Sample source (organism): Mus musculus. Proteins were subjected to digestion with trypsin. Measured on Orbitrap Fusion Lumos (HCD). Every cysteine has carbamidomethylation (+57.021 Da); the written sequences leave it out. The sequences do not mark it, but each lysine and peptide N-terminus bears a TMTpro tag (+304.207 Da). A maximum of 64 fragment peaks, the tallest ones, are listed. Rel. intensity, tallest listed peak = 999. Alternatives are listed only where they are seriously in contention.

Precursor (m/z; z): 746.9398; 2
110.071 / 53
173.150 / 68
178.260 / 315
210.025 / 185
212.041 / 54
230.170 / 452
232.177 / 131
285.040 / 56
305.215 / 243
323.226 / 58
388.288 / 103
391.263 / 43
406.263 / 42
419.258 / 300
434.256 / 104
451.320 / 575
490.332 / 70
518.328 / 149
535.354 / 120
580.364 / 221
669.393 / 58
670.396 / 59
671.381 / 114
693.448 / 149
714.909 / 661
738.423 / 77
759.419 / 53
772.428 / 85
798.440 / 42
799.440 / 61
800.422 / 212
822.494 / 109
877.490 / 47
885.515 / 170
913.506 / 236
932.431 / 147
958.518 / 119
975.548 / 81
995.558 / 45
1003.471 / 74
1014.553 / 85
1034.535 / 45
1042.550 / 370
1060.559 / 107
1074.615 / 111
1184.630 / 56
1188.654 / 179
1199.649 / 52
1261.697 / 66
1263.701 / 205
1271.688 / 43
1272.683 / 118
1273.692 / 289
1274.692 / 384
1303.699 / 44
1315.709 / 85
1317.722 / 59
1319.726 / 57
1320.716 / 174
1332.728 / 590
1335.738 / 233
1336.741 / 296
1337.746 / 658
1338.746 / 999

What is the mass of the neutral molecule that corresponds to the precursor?
The neutral mass is 1491.865 Da, from (m/z − 1.00728) × 2.

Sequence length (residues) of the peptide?
Residue count: 7.

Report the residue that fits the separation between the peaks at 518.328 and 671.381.
The spacing comes out at 153.053. That corresponds to histidine (H) with oxidation, residue mass 153.054.

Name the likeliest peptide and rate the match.
NVH(ox)ELEK (probable)

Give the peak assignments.
451.320 = y(1) | 580.364 = y(2) | 693.448 = y(3) | 822.494 = y(4) | 975.548 = y(5) | 1074.615 = y(6) | 419.258 = b(1) | 518.328 = b(2) | 671.381 = b(3) | 800.422 = b(4) | 913.506 = b(5) | 1042.550 = b(6) | 958.518 = y(5)-NH3 | 391.263 = a(1) | 490.332 = a(2) | 772.428 = a(4) | 885.515 = a(5) | 1014.553 = a(6) | 738.423 = precursor-NH3(2+) | 110.071 = imm H | 305.215 = whole tag

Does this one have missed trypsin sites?
Missed sites: 0.

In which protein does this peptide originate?
Myosin-6 (Myh6, Q02566), residues 1524 to 1530; number of other genes with the same peptide: 2.